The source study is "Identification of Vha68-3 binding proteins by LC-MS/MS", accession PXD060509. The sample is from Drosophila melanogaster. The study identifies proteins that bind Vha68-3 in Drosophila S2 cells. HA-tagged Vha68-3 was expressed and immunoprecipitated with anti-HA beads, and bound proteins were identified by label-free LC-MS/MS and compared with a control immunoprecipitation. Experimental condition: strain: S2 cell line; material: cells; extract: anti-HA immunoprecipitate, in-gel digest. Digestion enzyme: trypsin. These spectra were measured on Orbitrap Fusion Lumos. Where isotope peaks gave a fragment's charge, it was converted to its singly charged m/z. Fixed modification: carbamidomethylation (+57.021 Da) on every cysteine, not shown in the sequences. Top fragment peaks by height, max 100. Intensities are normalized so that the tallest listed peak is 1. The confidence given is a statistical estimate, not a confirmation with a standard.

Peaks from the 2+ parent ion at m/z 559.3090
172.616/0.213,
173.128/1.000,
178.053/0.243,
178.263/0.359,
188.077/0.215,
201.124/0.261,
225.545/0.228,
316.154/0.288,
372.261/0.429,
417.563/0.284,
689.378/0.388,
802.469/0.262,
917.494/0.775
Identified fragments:
372.26  y3 +PKK
689.38  y6 +TTD
802.47  y7 +I
917.49  y8 +D
201.12  b2 +SI
316.15  b3 +D
173.13  a2
Ranked matches:
  SIDITTDPKK, 0.90
PTMs: none | Molecular formula: C48H84N12O18 | Calculated mass: 1116.6027 Da | Precursor error: +0.7 ppm | Cleavages seen: 4 of 9 | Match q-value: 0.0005 | Observed mass: 1116.603 Da | Order not shown by the fragments: S1-I2, T5-D7, P8-K10